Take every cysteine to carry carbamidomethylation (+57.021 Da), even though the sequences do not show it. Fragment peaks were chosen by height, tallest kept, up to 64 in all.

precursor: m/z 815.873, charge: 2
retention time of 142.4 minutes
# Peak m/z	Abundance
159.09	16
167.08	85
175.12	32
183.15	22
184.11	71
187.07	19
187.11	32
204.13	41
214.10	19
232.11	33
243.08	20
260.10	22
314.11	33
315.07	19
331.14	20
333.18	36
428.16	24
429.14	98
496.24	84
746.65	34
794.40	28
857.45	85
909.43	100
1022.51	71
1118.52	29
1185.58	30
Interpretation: QMADYLDANLYEGK
Estimated confidence: very high, 99%
Modifications: none
Molecular formula: C71H107N17O25S
Theoretical neutral mass: 1629.7345 Da
Share of listed intensity explained: 63%
Bonds covered: 9 of 13
Measured neutral mass: 1629.731 Da
Residues the ladder does not order: Q1-M2, A8-L10, G13-K14
Interpreted peaks:
* 204.13 = y2
* 333.18 = y3
* 496.24 = y4
* 794.40 = y7
* 909.43 = y8
* 1022.51 = y9
* 1185.58 = y10
* 260.10 = b2
* 331.14 = b3
* 187.11 = y2-NH3
* 243.08 = b2-NH3
* 314.11 = b3-NH3
* 428.16 = b4-H2O
* 429.14 = b4-NH3
* 232.11 = a2
* 187.07 = int. AD

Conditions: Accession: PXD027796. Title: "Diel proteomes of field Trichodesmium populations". Conditions of this sample: organism: Trichodesmium; material: colonies of mixed morphology; setting: open ocean surface, subtropical Atlantic; extract: SDS protein extract, tryptic digest. Peptides were generated by digestion with trypsin. The data come from Q Exactive HF.